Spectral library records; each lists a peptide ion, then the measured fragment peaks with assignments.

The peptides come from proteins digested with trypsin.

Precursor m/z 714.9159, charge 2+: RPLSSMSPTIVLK
110.071	24	?
120.081	79	?
129.102	655	y1-H2O
130.086	512	y1-NH3
136.076	195	?
147.113	864	y1
157.108	148	?
159.113	77	?
166.050	157	?
171.113	63	int PT-CO
181.097	73	int PT-H2O
183.076	404	?
185.165	75	int IV-CO
198.088	39	?
199.108	173	int PT
200.103	524	?
213.160	60	int IV
215.140	56	int TI
227.103	193	?
235.108	692	?
242.187	177	y2-H2O
252.098	46	?
258.144	48	?
260.197	999	y2
263.103	233	?
269.124	313	?
270.109	66	?
287.135	188	?
293.113	56	?
310.139	46	?
318.144	92	?
323.172	42	?
340.194	86	?
344.145	81	?
351.169	43	?
359.266	340	y3
364.150	113	?
367.245	24	b3
368.192	99	?
380.192	34	b7(2+)
423.262	193	?
428.721	53	b8(2+)
438.235	25	?
457.233	93	?
468.245	52	?
470.240	371	b9-H2O(2+)
472.349	87	y4
479.246	240	b9(2+)
512.786	83	?
521.791	108	?
525.269	69	?
526.782	488	b10-H2O(2+)
532.274	195	?
532.776	260	?
535.787	201	b10(2+)
536.280	106	?
536.358	24	?
544.271	116	?
583.304	42	?
583.804	52	?
585.322	150	b11(2+)
596.303	83	?
637.389	55	?
670.451	65	y6
672.351	67	b6
685.390	66	?
705.345	47	?
705.916	135	p-H2O(2+)
706.412	228	p-H2O(2+) iso1
724.363	60	?
725.377	69	?
741.374	69	b7-H2O
751.434	125	?
759.383	300	b7
789.379	24	?
837.446	83	?
838.450	114	?
880.477	158	?
913.456	54	?
939.472	440	b9-H2O
953.437	24	?
957.483	654	b9
966.482	56	?
967.485	66	?
1026.542	92	?
1027.531	49	?
1042.574	239	a10
1043.547	483	?
1063.543	244	?
1064.548	379	?
1070.567	755	b10
1141.639	260	a11
1142.628	250	?
1153.609	42	?
1169.634	861	b11
1229.640	459	?
1254.721	108	y12-H2O
1272.716	69	y12
1282.717	364	b12
1300.730	46	?
Reliability: 99%

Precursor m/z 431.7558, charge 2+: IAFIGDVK
69.071	59	?
70.066	23	?
72.082	38	imm. V
84.081	31	imm. K-NH3
86.097	999	imm. L/I
98.985	34	?
120.081	193	imm. F
120.089	11	?
129.102	73	y1-H2O
130.086	28	y1-NH3
133.086	10	?
136.076	23	?
147.113	79	y1
157.134	342	a2
185.129	216	b2
191.118	22	?
201.123	38	?
228.170	11	y2-H2O
233.166	114	int FI-CO
246.182	217	y2
261.159	33	int FI
286.140	40	int IGD
287.175	28	?
332.196	47	b3
361.210	22	y3
418.229	139	y4
419.187	11	?
504.283	22	?
531.313	79	y5
678.380	45	y6
Reliability: 99%

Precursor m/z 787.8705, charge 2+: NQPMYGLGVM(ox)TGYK
115.051	202	?
129.103	45	y1-H2O
130.087	15	y1-NH3
132.077	526	?
136.076	82	imm. Y
147.113	36	y1
153.102	208	?
156.077	12	?
181.061	54	?
184.072	124	?
198.088	60	?
201.106	413	int PM-CO
208.108	23	?
209.056	273	?
215.114	14	a2
225.098	61	b2-H2O
226.082	539	b2-NH3
229.100	295	int PM
229.122	15	?
243.109	705	b2
264.097	12	?
267.116	48	?
281.125	39	?
291.147	14	?
305.126	19	?
306.108	14	?
310.176	20	y2
323.136	74	b3-NH3
339.148	13	?
340.126	13	?
340.164	103	b3
341.163	16	?
352.134	12	int MYG
364.168	43	?
367.151	23	?
367.198	76	y3
377.181	15	y7-H2O(2+)
378.178	14	?
392.164	175	int PMY
405.177	11	int GVM(ox)T
436.164	21	?
437.151	14	?
449.187	70	int PMYG
454.175	38	b4-NH3
462.269	11	?
468.246	125	y4
471.201	45	b4
486.267	14	?
523.232	11	?
534.277	72	?
551.281	119	y5-CH4SO
552.771	18	y10(2+)
557.272	12	?
560.218	13	?
562.270	107	int PMYGL
589.241	16	?
615.282	166	y5
619.292	54	int PMYGLG
634.266	23	b5
634.823	45	y12-CH4SO(2+)
650.347	15	y6-CH4SO
656.252	12	?
657.227	18	?
657.814	11	y12-H2O(2+)
666.819	271	y12(2+)
690.357	53	?
707.373	165	y7-CH4SO
714.351	60	y6
718.357	44	?
721.842	19	y13-H2O(2+)
722.354	15	?
723.341	16	?
738.852	13	?
753.356	12	y7-H2O
770.351	48	?
771.372	467	y7
820.457	63	y8-CH4SO
865.405	17	?
866.420	12	?
876.432	14	?
877.479	313	y9-CH4SO
884.452	129	y8
923.460	16	y9-H2O
941.477	697	y9
948.427	17	?
981.511	13	?
1023.483	13	?
1040.540	243	y10-CH4SO
1066.475	15	?
1104.539	568	y10
1158.530	15	?
1171.582	51	y11-CH4SO
1204.543	17	?
1235.581	195	y11
1250.615	39	?
1268.635	660	y12-CH4SO
1314.624	60	y12-H2O
1332.634	999	y12
1335.649	13	?
1377.599	15	?
Reliability: 99%

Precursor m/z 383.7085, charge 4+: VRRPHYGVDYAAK
106.032	103	?
107.049	14	?
110.071	33	imm. H
112.087	14	imm. R-NH3
117.091	15	?
119.049	38	?
129.102	495	y1-H2O
130.086	396	y1-NH3
131.118	37	?
136.076	999	imm. Y
141.102	38	?
147.113	483	y1
167.081	46	?
169.097	28	?
169.133	20	?
175.119	14	?
186.124	10	?
195.077	53	?
196.060	46	?
197.129	12	?
200.140	41	y2-H2O
201.123	18	y2-NH3
204.134	164	?
205.108	20	?
206.802	21	?
217.134	30	?
217.629	19	?
218.150	190	y2
225.124	19	?
226.120	48	?
235.108	31	int YA
238.634	18	?
239.152	12	b2-NH3
240.133	17	?
242.149	56	?
244.129	13	?
244.165	141	?
249.160	15	?
251.103	81	int DY-CO
257.161	35	?
258.145	80	?
262.139	116	?
270.144	64	?
279.097	36	int DY
289.187	224	y3
304.162	29	?
308.136	32	?
315.162	68	?
333.177	147	?
341.682	16	?
342.187	42	?
350.136	28	int DYA
352.684	31	?
409.208	32	?
425.215	53	?
425.732	40	?
435.199	30	?
446.260	204	?
452.251	72	y4
476.304	75	?
479.271	103	?
480.246	58	?
488.287	78	?
504.261	106	?
504.794	83	?
505.305	56	?
510.314	38	?
524.269	70	?
532.277	68	b9-NH3(2+)
538.307	76	?
547.336	29	?
567.276	66	y5
601.367	58	?
602.295	24	?
609.326	59	?
618.393	97	a5
619.320	362	?
622.319	37	b10(2+)
629.364	44	b5-NH3
635.307	76	?
637.323	38	?
642.334	36	?
646.389	233	b5
652.333	26	?
655.289	40	?
667.322	37	?
701.369	12	?
747.412	56	?
765.425	823	?
768.379	14	?
781.453	97	a6
809.457	50	b6
821.457	30	?
838.480	149	a7
866.475	830	b7
937.548	642	a8
965.542	123	b8
1032.586	60	?
1080.570	940	b9
1197.627	48	?
Reliability: 99%

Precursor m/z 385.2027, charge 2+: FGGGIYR
70.066	35	?
72.082	14	?
84.045	10	?
84.081	35	?
86.097	141	imm. L/I
120.081	999	imm. F
129.103	58	?
136.076	173	imm. Y
147.113	14	?
175.119	38	y1
177.102	78	a2
205.097	55	b2
226.119	14	?
261.155	14	?
321.156	17	y2-NH3
338.182	37	y2
622.336	14	y6
644.145	10	?
Reliability: 85%
Competing matches: FGGGLYR 10%

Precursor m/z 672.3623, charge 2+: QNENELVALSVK
99.498	59	?
101.072	119	a1
102.056	270	imm. E
110.072	151	?
111.014	58	?
112.505	67	?
113.996	52	?
120.081	152	?
129.102	448	y1-H2O
130.087	415	y1-NH3
133.043	63	?
136.076	147	?
141.102	122	?
147.113	665	y1
166.053	252	?
169.098	113	?
181.061	144	?
185.164	89	?
197.105	62	?
198.088	96	?
200.140	87	?
204.133	66	?
209.057	126	?
210.026	86	?
213.088	84	?
216.100	75	int NE-CO
219.114	106	?
225.099	152	b2-H2O
225.559	64	?
226.083	746	b2-NH3
233.165	67	?
243.109	259	b2
244.093	236	int NE
246.181	276	y2
251.102	121	?
254.150	134	?
267.117	366	?
316.135	85	?
333.214	924	y3
338.100	138	?
341.184	112	?
344.154	68	a3
354.143	110	b3-H2O
355.125	250	b3-NH3
357.176	106	int NEL
434.130	98	?
446.298	302	y4
451.159	79	?
452.143	93	?
468.195	75	?
469.171	101	b4-NH3
517.336	999	y5
538.234	126	?
580.202	101	?
581.186	152	?
593.214	74	?
598.213	674	b5-NH3
616.407	894	y6
649.259	94	?
654.340	99	?
654.844	105	?
663.358	712	p-H2O(2+)
694.271	102	?
710.308	99	b6-H2O
711.297	117	b6-NH3
729.488	772	y7
742.626	76	?
809.380	137	b7-H2O
858.543	211	?
859.531	115	?
880.417	246	b8-H2O
893.452	136	?
972.566	400	y9
1101.612	150	y10
Reliability: 99%